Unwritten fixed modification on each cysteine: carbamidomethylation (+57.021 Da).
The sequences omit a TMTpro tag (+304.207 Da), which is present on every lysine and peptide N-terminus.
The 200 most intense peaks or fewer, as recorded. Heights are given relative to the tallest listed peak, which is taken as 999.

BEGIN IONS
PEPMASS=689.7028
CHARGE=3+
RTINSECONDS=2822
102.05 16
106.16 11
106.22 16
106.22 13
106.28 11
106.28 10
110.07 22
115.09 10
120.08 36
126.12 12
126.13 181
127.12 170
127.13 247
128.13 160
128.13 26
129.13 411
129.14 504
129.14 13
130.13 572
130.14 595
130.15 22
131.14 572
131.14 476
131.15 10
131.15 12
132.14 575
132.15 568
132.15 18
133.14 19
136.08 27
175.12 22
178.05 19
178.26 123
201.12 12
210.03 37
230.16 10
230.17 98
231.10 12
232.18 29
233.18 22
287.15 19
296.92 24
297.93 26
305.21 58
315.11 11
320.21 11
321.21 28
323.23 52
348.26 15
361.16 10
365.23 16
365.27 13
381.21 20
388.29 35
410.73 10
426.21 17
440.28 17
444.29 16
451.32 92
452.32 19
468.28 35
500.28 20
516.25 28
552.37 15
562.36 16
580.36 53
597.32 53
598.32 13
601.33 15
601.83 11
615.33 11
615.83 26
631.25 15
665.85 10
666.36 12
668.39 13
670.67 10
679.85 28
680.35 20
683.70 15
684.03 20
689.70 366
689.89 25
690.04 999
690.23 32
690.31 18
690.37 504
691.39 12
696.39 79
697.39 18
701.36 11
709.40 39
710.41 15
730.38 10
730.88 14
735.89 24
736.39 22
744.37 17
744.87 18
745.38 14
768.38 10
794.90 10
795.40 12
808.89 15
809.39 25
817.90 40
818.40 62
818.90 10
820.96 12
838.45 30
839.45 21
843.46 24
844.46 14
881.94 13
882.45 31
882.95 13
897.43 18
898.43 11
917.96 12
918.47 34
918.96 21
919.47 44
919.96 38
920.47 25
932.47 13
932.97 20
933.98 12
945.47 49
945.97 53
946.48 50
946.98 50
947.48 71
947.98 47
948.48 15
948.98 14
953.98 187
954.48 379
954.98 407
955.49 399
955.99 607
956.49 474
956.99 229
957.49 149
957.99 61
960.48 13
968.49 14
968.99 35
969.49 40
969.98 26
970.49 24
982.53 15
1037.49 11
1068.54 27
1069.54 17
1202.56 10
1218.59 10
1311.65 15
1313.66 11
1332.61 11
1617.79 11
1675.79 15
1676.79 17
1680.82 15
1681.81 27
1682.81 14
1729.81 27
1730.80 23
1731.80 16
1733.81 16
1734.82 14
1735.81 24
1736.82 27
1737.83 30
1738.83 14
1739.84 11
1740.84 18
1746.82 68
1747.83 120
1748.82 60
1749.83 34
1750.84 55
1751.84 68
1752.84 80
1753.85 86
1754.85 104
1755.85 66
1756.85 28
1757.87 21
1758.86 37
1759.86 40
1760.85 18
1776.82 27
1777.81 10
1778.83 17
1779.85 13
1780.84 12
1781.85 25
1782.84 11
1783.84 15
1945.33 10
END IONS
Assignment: YEVFRTEEEEK
Reliability: very strong, 99%
Next best: n/a
Elemental formula: C80[13C]14H145N17[15N]4O30; Explained intensity: 45%; Order not fixed by the main ion series: T6-E7
Peaks accounted for: imm(E) = 102.05, imm(F) = 120.08, tag reporter = 126.12, tag reporter = 126.13, tag reporter = 127.12, tag reporter = 127.13, tag reporter = 128.13, tag reporter = 128.13, tag reporter = 129.13, tag reporter = 129.14, tag reporter = 129.14, tag reporter = 130.13, tag reporter = 130.14, tag reporter = 130.15, tag reporter = 131.14, tag reporter = 131.14, tag reporter = 131.15, tag reporter = 132.14, tag reporter = 132.15, tag reporter = 132.15, tag reporter = 133.14, imm(Y) = 136.08, whole tag = 305.21, a1 = 440.28, y1 = 451.32, y1 isotope = 452.32, b1 = 468.28, b5++ = 500.28, y2-H2O = 562.36, y2 = 580.36, b2 = 597.32, b2 isotope = 598.32, b7++ = 615.33, a3 = 668.39, b8++ = 679.85, b8++ isotope = 680.35, precursor-H2O+++ = 683.70, precursor-H2O+++ isotope = 684.03, precursor+++ = 689.70, y3-H2O = 691.39, b3 = 696.39, b3 isotope = 697.39, y3 = 709.40, y3 isotope = 710.41, y9++ = 735.89, y9++ isotope = 736.39, b9++ = 744.37, b9++ isotope = 744.87, b10++ = 808.89, b10++ isotope = 809.39, y4 = 838.45, y4 isotope = 839.45, b4 = 843.46, b4 isotope = 844.46, b5-NH3 = 982.53, y6 = 1068.54, y6 isotope = 1069.54

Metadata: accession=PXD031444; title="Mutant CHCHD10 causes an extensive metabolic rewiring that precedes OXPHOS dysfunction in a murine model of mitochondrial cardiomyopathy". The sample was sourced from Mus musculus. Conditions of this sample: material: heart. The sample was digested using trypsin. Instrument: Orbitrap Fusion Lumos, HCD.